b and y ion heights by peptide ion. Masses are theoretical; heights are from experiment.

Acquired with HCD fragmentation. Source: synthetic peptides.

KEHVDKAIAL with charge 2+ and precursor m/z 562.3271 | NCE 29
132.10 13% y1
203.14 37% y2
258.14 8% b2
316.22 4% y3
369.20 3% b6^2
395.20 15% b3
404.72 19% b7^2
433.76 44% y8^2
461.26 75% b8^2
494.27 14% b4
496.78 100% b9^2
498.28 12% y9^2
515.36 4% y5
609.30 13% b5
630.38 11% y6
729.45 14% y7
737.39 9% b6
808.43 27% b7
866.51 24% y8
921.52 34% b8
992.55 6% b9
995.55 10% y9

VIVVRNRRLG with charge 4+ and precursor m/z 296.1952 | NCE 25
323.87 26% y8^3
361.57 100% y9^3
435.77 3% y7^2
485.31 6% y8^2

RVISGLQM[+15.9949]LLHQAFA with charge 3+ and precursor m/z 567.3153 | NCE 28
237.12 17% y2
313.70 4% b6^2
377.73 4% b7^2
451.25 10% b8^2
507.79 4% b9^2
513.31 11% b5
573.28 3% y5
626.40 13% b6
632.86 9% b11^2
686.36 3% y6
696.89 38% b12^2
732.41 100% b13^2
754.46 5% b7
799.45 3% y7
805.95 23% b14^2
946.48 7% y8
1014.58 2% b9

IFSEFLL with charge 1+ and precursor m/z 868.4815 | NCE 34
245.19 17% y2
261.16 100% b2
348.19 33% b3
392.25 5% y3
477.23 63% b4
624.30 23% b5
737.39 3% b6

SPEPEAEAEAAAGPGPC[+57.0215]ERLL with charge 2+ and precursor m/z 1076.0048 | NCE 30
185.09 27% b2
314.13 33% b3
401.29 9% y3
540.23 14% b5
611.27 21% b6
740.31 16% b7
787.41 17% y6
811.35 12% b8
919.44 27% y18^2
941.49 51% y8
998.51 100% y9
1011.43 12% b10
1032.49 10% y20^2
1069.55 67% y10
1140.58 48% y11
1153.50 11% b12
1211.62 45% y12
1340.66 26% y13
1411.70 39% y14
1540.74 19% y15
1837.87 12% y18

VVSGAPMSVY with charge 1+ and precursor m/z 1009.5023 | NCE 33
182.08 8% y1
199.14 12% b2
281.15 5% y2
286.18 2% b3
343.20 8% b4
368.18 9% y3
414.23 25% b5
499.22 5% y4
511.29 10% b6
596.27 100% y5
642.33 5% b7
667.31 5% y6
729.36 9% b8
828.43 3% b9

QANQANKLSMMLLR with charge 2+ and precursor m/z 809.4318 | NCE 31
175.12 44% y1
200.10 19% b2
288.20 19% y2
314.15 38% b3
401.29 19% y3
442.20 12% b4
513.24 6% b5
532.33 19% y4
652.86 12% y11^2
663.37 19% y5
709.88 50% y12^2
745.40 31% y13^2
750.40 100% y6
863.48 88% y7
868.46 6% b8
991.58 44% y8
1105.62 81% y9
1176.66 62% y10
1304.72 19% y11
1418.76 25% y12

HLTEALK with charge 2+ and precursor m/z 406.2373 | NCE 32
147.11 80% y1
251.15 100% b2
260.20 25% y2
331.23 18% y3
352.20 10% b3
460.28 6% y4
481.24 33% b4
552.28 72% b5
561.32 39% y5
665.36 12% b6
674.41 36% y6

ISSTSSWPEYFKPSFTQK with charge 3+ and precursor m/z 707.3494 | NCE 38
147.11 11% y1
201.12 21% b2
275.17 6% y2
376.22 13% y3
418.24 1% y7^2
523.29 8% y4
573.30 3% y9^2
610.32 8% y5
637.82 2% y10^2
686.35 21% y11^2
707.37 100% y6
779.39 3% y12^2
835.47 20% y7
982.54 12% y8
1145.60 15% y9
1274.64 5% y10
1371.69 30% y11

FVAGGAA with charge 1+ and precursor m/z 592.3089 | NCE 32
161.09 20% y2
218.11 19% y3
247.14 100% b2
275.14 19% y4
318.18 25% b3
346.17 61% y5
432.22 18% b5
503.26 19% b6